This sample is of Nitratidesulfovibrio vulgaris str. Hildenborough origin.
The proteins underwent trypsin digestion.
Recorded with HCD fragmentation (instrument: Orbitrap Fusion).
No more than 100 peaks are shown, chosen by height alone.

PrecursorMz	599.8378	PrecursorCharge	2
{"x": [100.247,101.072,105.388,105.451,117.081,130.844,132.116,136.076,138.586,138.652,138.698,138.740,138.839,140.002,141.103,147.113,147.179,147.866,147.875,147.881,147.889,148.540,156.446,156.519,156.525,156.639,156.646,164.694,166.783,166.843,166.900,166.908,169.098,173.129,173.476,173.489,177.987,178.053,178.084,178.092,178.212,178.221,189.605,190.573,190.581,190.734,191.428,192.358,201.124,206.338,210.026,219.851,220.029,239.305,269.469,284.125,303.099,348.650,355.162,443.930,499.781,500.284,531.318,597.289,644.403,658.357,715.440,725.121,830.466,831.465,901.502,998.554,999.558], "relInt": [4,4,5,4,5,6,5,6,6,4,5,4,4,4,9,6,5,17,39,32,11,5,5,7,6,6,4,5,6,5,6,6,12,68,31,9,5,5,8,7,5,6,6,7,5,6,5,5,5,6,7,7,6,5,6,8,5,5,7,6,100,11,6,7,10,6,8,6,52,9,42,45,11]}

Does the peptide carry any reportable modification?
No, none to report.

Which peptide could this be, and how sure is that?
TVPADALEVGVK
P(correct): 0.99

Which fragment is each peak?
int. PA-CO at 141.103, y1 at 147.113, int. PA at 169.098, a2 at 173.129, b2 at 201.124, int. PAD at 284.125, int. PADA at 355.162, y10²⁺ at 499.781, y10²⁺ iso1 at 500.284, y5 at 531.318, int. PADALE at 597.289, y6 at 644.403, y7 at 715.440, y8 at 830.466, y8 iso1 at 831.465, y9 at 901.502, y10 at 998.554, y10 iso1 at 999.558

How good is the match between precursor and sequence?
The calculated value is m/z 599.8375, and the resulting error is +0.5 ppm.